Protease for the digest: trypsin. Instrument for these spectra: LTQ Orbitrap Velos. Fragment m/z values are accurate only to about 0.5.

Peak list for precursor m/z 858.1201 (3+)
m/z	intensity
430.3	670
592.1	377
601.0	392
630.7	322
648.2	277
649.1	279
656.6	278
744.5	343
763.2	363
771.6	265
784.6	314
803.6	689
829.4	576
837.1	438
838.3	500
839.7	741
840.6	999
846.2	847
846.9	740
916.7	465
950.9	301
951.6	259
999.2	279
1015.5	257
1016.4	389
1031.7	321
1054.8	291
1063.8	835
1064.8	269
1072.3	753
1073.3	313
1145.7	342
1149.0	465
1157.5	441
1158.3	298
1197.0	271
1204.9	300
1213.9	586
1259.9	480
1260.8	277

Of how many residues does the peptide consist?
It has 22 residues.

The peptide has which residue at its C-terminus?
K, that is, lysine.

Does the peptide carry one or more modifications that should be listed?
Yes. What should be reported: oxidation on M17 and acetylation on K20.

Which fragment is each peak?
| m/z | ion |
|---|---|
| 430.3 | y3+ |
| 601.0 | b11++ |
| 656.6 | y5+ |
| 771.6 | b14++ |
| 784.6 | b7+ |
| 803.6 | y6+ |
| 838.3 | y14++ |
| 916.7 | y7+ |
| 1015.5 | b18++ |
| 1031.7 | y8+ |
| 1072.3 | b19++ |
| 1145.7 | y9+ |
| 1157.5 | b20++ |
| 1204.9 | b21-H2O++ |
| 1213.9 | b21++ |
| 1259.9 | y10+ |
| 1260.8 | y10+ 13C |

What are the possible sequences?
SIVHPSYNSNTLNNDIM[Oxidation]LIK[Acetyl]LK
Posterior probability: 90%